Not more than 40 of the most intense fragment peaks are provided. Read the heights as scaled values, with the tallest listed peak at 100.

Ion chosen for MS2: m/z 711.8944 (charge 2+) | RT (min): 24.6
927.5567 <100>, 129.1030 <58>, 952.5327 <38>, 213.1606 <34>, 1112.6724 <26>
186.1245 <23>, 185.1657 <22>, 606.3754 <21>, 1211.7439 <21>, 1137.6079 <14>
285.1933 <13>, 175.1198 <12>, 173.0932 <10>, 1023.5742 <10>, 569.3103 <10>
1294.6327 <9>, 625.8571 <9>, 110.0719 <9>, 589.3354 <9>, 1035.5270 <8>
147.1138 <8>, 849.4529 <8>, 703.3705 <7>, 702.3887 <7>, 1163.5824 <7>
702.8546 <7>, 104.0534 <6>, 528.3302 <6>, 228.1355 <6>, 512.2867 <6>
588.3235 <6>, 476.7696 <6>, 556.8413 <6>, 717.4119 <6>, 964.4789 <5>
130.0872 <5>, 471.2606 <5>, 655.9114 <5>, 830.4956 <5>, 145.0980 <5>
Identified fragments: 175.12 is y1+; 952.53 is y7+; 476.77 is y7++; 1023.57 is y8+; 512.29 is y8++; 1137.61 is y9+; 569.31 is y9++; 625.86 is y10++; 173.09 is b2+; 471.26 is b5+; 145.10 is a2+
What it could be:
1. TAINAPLKEYFR	probable
Elemental formula: C66H103N17O18 | Error: +5.3 ppm | Cleavages seen: 5 of 11 | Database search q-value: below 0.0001 | Protein's organism: Acididesulfobacillus acetoxydans | Observed mass: 1421.774 Da | Order not shown by the fragments: T1-A2, P6-F11

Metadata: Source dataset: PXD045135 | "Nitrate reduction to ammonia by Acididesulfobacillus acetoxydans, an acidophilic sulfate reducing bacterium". Species sampled: Acididesulfobacillus acetoxydans. Experimental condition: strain: DSM 29876; material: cells; medium: anoxic basal medium with glycerol and yeast extract; time: mid-exponential phase; treatment: nitrate as electron acceptor (20 mM nitrate). For digestion, trypsin was used. Instrument: Orbitrap Exploris 480; fragmentation: HCD.